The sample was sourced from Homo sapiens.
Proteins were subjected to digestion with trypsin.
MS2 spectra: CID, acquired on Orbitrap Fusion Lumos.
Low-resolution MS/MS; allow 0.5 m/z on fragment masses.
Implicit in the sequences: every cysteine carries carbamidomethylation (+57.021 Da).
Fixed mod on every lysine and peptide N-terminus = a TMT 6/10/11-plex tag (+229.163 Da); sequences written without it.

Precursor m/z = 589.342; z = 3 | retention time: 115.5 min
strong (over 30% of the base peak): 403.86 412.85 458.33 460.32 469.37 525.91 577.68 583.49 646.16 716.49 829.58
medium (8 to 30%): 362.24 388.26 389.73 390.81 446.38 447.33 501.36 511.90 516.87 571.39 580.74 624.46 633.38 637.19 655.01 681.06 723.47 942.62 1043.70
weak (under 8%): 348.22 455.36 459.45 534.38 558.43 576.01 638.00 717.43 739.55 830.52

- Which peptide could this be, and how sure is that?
  IDQHTLLQSIVNR (0.99)

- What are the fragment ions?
  583.49 [precursor-H2O(3+)]; 458.33 [b2]; 716.49 [y6]; 412.85 [b5(2+)]; 829.58 [y7]; 525.91 [b7(2+)]; 460.32 [b6-H2O(2+)]; 469.37 [b6(2+)]; 655.01 [y11(2+)]; 942.62 [y8]; 516.87 [b7-H2O(2+)]; 624.46 [b9-H2O(2+)]; 681.06 [b10-H2O(2+)]; 362.24 [b4(2+)]; 388.26 [y3]; 723.47 [b4]; 501.36 [y4]; 1043.70 [y9]; 633.38 [b9(2+)]; 571.39 [y5-NH3]; 717.43 [y6 isotope]; 459.45 [b2 isotope]; 830.52 [y7 isotope]; 558.43 [a3]; 739.55 [b11(2+)]

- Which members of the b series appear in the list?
  b2, b4, b5, b6, b7, b9 and b11.